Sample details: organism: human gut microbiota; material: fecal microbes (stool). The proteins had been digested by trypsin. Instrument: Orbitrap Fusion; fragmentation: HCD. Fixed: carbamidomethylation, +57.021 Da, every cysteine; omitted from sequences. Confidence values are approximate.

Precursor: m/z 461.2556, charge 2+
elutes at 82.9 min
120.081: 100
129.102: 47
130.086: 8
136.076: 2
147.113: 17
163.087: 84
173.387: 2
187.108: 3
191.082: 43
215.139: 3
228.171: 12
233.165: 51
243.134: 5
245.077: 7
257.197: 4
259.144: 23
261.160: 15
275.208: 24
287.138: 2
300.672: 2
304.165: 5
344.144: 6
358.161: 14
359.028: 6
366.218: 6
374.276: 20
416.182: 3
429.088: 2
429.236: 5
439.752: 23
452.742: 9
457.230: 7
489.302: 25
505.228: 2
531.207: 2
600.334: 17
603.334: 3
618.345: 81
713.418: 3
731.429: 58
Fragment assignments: {"147.113": "y1", "275.208": "y2", "374.276": "y3", "489.302": "y4", "618.345": "y5", "731.429": "y6", "366.218": "y6^2", "191.082": "b1", "304.165": "b2", "129.102": "y1-H2O", "130.086": "y1-NH3", "257.197": "y2-H2O", "600.334": "y5-H2O", "300.672": "y5-H2O^2", "713.418": "y6-H2O", "163.087": "a1", "452.742": "precursor-NH3^2", "215.139": "int LE-CO", "228.171": "int VK", "243.134": "int LE", "245.077": "int ED", "344.144": "int EDV", "358.161": "int LED", "457.230": "int LEDV", "120.081": "imm. F"}
Candidates, best first:
- [+43.0058]-FLEDVKK: likely, 80%